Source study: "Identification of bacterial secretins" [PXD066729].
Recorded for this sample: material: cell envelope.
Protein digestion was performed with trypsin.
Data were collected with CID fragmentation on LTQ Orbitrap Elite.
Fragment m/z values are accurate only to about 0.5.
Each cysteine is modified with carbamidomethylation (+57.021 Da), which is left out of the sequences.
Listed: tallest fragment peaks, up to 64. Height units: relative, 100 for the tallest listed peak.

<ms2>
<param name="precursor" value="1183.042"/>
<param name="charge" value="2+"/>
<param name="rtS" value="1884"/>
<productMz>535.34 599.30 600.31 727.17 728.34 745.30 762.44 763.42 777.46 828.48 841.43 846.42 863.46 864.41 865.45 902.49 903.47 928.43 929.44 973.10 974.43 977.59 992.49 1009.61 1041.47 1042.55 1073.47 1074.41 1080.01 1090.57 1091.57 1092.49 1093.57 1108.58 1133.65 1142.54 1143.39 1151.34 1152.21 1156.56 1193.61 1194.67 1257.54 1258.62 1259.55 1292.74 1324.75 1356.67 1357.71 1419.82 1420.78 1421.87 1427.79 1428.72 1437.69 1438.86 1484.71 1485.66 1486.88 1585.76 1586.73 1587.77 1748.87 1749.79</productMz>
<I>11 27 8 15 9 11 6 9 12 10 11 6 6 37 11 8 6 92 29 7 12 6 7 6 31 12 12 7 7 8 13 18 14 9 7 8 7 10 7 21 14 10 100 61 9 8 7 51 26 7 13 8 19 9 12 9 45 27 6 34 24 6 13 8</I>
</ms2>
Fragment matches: 841.43 -> y7, 928.43 -> y8, 1041.47 -> y9, 1156.56 -> y10, 1257.54 -> y11, 1356.67 -> y12, 1427.79 -> y13, 1484.71 -> y14, 1585.76 -> y15, 1748.87 -> y16, 1009.61 -> b10, 1108.58 -> b11, 1324.75 -> b13, 1437.69 -> b14, 1080.01 -> y20-H2O++, 762.44 -> b7-H2O, 763.42 -> b7-NH3, 863.46 -> b8-H2O, 864.41 -> b8-NH3, 992.49 -> b10-NH3, 1090.57 -> b11-H2O, 1091.57 -> b11-NH3, 1419.82 -> b14-H2O, 1420.78 -> b14-NH3, 599.30 -> y5 or b6-H2O, 865.45 -> b8-NH3 isotope, 929.44 -> y8 isotope, 1042.55 -> y9 isotope, 1258.62 -> y11 isotope, 1357.71 -> y12 isotope, 1421.87 -> b14-NH3 isotope, 1428.72 -> y13 isotope, 1438.86 -> b14 isotope, 1485.66 -> y14 isotope, 1586.73 -> y15 isotope
Putative IDs:
1. TSTVNNYTGAVTDISNQGYGM[Oxidation]R (confidence 99%)
Chemical formula: C97H153N29O38S | Calculated mass: 2364.0652 Da | Matched intensity: 75% | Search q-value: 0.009 | Protein match: Alginate export domain-containing protein (MXAN_0219, Q1DFS2) | Observed mass: 2364.069 Da | Order not fixed by the main ion series: T1-N6, N16-R22